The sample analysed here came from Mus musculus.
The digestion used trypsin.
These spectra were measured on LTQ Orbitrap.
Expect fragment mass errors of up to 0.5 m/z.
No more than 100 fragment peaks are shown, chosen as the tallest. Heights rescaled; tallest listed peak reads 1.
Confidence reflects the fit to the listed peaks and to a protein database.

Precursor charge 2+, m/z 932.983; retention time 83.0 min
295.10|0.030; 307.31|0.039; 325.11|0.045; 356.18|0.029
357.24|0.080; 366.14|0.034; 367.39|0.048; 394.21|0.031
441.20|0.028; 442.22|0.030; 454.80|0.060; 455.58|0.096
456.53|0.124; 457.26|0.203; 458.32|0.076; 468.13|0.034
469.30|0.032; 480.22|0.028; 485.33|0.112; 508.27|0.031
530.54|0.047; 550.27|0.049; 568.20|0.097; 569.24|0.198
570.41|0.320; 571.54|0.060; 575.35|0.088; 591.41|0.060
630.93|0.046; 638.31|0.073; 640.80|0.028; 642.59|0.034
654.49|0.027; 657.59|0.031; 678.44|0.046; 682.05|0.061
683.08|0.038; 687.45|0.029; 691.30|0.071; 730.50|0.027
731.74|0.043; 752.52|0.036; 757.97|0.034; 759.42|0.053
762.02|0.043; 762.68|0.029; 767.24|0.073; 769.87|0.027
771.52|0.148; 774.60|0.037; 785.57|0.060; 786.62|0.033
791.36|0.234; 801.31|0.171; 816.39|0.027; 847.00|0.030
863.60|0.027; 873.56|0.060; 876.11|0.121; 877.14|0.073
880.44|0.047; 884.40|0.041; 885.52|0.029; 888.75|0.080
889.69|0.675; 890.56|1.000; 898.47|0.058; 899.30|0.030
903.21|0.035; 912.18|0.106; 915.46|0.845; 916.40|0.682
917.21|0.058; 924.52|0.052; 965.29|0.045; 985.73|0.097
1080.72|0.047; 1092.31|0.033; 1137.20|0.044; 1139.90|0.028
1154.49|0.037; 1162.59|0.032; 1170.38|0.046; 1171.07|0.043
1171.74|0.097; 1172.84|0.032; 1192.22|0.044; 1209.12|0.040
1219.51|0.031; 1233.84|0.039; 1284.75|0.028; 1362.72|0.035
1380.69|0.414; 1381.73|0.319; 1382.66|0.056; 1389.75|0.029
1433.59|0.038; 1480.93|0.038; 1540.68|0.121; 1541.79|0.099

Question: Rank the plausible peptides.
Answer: {"NPLC[Carbamidomethyl]PLGQTVQSELFR[Label:13C(6)]": 0.99}

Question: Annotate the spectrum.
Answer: 307.31 is b3-H2O, 325.11 is b3, 457.26 is a4, 468.13 is b4-NH3, 485.33 is b4, 570.41 is y4, 571.54 is y4+i, 657.59 is y5, 678.44 is b6-NH3, 752.52 is b7, 785.57 is y6, 786.62 is y6+i, 863.60 is b8-NH3, 876.11 is y15^2, 880.44 is b8, 985.73 is y8, 1080.72 is b10, 1362.72 is y12-H2O, 1380.69 is y12, 1381.73 is y12+i, 1540.68 is y13, 1541.79 is y13+i

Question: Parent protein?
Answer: Trafficking protein particle complex subunit 1 (Trappc1, Q5NCF2), residues 112 to 127.

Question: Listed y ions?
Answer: y4, y5, y6, y8, y12, y13 and y15.

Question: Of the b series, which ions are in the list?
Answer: b3, b4, b7, b8 and b10.